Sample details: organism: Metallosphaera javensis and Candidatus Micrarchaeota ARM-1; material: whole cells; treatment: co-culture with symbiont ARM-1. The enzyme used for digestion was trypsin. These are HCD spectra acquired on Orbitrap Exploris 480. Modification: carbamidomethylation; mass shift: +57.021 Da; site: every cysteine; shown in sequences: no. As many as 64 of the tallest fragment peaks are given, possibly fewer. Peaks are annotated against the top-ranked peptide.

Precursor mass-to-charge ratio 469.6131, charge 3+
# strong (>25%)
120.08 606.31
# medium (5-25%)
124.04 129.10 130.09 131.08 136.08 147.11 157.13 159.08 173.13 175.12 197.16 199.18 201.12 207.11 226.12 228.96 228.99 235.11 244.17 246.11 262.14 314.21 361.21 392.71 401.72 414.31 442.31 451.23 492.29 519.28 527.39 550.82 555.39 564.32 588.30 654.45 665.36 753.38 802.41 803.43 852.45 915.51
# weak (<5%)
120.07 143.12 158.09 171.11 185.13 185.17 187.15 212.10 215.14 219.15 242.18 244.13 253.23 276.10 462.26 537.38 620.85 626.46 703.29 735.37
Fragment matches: y1 +K at 147.11, y2 +D at 262.14, y3 +V at 361.21, y4 +T at 462.26, y5 +G at 519.28, y6 +S at 606.31, y7 +F at 753.38, y8 +V at 852.45, b2 +KL at 242.18, b4 +SI at 442.31, b5 +I at 555.39, b6 +V at 654.45, y1-H2O at 129.10, y1-NH3 at 130.09, y2-H2O at 244.13, y6-H2O at 588.30, y7-H2O at 735.37, b5-H2O at 537.38, a4 at 414.31, a5 at 527.39, a6 at 626.46, int(GT-CO) at 131.08, int(GT) at 159.08, int(LS-CO) at 173.13, int(LS) at 201.12, int(FS-CO) at 207.11, int(FS) at 235.11, int(SGT) at 246.11, int(LSI) at 314.21, imm F at 120.08
Best hit: KLSIIVFSGTVDK
Chance of being right: 99%
Alternatives: none found
Modifications: none; Intensity explained: 64%; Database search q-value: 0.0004; Order not shown by the fragments: K1-L2, S3-I4